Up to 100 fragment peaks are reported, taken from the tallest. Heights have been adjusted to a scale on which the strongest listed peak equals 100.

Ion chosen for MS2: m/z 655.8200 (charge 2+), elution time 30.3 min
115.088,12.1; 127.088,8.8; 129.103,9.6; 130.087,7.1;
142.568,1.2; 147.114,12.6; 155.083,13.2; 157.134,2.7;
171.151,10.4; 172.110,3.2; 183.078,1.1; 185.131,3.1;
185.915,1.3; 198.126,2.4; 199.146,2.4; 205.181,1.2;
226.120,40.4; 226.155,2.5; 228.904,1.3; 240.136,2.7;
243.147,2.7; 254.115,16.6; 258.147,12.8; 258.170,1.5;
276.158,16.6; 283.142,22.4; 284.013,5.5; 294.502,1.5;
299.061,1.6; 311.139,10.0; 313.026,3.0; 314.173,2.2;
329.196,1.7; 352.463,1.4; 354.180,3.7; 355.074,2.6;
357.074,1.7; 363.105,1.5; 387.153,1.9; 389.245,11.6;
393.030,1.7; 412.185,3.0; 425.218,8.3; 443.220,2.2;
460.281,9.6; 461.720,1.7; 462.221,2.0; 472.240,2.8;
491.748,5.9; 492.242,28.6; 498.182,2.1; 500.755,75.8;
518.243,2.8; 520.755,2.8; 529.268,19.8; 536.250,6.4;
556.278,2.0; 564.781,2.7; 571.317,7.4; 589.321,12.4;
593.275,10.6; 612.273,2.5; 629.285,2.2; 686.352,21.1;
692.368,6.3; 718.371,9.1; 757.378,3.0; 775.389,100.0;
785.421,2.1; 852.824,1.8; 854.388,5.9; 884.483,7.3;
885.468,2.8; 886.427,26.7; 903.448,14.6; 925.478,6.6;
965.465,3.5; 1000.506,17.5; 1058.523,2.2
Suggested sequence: [-17.0265]-QAAGPQGEEALEK - 99%
Chemical formula: C55H87N15O22 | Theoretical neutral mass: 1309.6150 Da | Backbone bonds with an ion: 11 of 12 | From protein: MAP7 domain-containing protein 2 (MAP7D2, Q96T17) | Protein positions: 350-362 | Neutral mass: 1309.625 Da | Order not fixed by the main ion series: Q1-A2
Peak assignments:
y1-H2O	129.103
y1-NH3	130.087
y1	147.114
a2	155.083
internal-AL-CO	157.134
b2	183.078
internal-AL	185.131
a3	226.120
b3	254.115
y2-H2O	258.147
y2	276.158
a4	283.142
b4	311.139
internal-EAL	314.173
internal-AGPQ	354.180
internal-GEEA	387.153
y3	389.245
internal-PQGE	412.185
y8-H2O++	443.220
y4	460.281
y9-H2O++	491.748
y9-NH3++	492.242
y9++	500.755
b6-H2O	518.243
y10-NH3++	520.755
y10++	529.268
b6	536.250
y11-NH3++	556.278
y11++	564.781
y5-H2O	571.317
y5	589.321
b7	593.275
y6	718.371
y7-H2O	757.378
y7	775.389
y8-NH3	886.427
y8	903.448
y9	1000.506

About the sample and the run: The material is from Homo sapiens. Fragmentation type: HCD.